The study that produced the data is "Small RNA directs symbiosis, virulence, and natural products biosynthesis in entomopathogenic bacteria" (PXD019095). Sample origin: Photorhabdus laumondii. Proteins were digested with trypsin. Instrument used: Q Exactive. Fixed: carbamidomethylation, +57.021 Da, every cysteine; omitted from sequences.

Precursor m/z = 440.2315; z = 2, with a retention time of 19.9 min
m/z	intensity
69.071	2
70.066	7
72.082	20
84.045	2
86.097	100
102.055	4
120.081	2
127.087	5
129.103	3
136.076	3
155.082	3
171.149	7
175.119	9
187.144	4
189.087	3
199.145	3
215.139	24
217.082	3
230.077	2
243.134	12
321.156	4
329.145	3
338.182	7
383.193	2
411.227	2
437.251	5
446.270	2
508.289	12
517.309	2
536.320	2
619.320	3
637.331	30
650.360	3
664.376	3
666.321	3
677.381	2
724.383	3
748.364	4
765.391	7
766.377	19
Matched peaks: 84.045 (Imm-E-18); 86.097 (Imm-L/I); 102.055 (Imm-E); 136.076 (Imm-Y); 175.119 (y1); 215.139 (a2); 243.134 (b2); 321.156 (y2-17); 338.182 (y2); 508.289 (y4); 619.320 (y5-18); 637.331 (y5); 748.364 (y6-18); 766.377 (y6)
Top hit: IEEGIYR
Probability: 99%
Calculated monoisotopic mass: 878.4498 Da
Mass error: -1.5 ppm
Intensity explained: 69%
Bonds covered: 5 of 6
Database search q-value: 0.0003
Source protein: Acyl-CoA thioesterase 2 (tesB, A0A6L9JNU8)
Location: 17-23
Protein's organism: Photorhabdus laumondii
Observed mass: 878.448 Da
Stretches of unproven order: G4-I5
Probable co-eluting peptide: LDNVVYR [z=2] - 437.251 (y3); 536.320 (y4); 650.360 (y5); 765.391 (y6)